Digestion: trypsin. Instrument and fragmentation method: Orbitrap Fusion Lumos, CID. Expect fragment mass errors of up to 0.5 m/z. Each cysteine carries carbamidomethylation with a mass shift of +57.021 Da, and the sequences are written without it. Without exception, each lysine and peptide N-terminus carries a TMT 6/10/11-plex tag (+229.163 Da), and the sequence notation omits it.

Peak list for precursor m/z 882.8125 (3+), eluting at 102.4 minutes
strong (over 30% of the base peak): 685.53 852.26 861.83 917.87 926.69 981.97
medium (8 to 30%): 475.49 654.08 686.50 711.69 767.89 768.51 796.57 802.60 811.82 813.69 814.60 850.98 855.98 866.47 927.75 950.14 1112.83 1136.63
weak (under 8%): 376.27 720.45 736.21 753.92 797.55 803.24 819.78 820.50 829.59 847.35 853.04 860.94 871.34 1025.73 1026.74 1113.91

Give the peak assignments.
376.27 [y1], 475.49 [y2], 654.08 [b11(2+)], 685.53 [y4], 686.50 [y4 iso1], 711.69 [b12(2+)], 767.89 [b13(2+)], 796.57 [y5-17], 797.55 [y5-17 iso1], 802.60 [b14-18(2+)], 811.82 [b14(2+)], 813.69 [y5], 814.60 [y5 iso1], 847.35 [y13(2+)], 852.26 [b15-18(2+)], 860.94 [b15(2+)], 917.87 [b16(2+)], 926.69 [y6], 927.75 [y6 iso1], 981.97 [b17(2+)], 1025.73 [y7], 1026.74 [y7 iso1], 1112.83 [y8], 1113.91 [y8 iso1]

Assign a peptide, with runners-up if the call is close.
1. STSSAM(+15.99)SGSHQDLSVIQPIVK, 99%

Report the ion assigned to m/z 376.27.
For m/z 376.27, the assignment is y1: the last residue (K), charge 1+.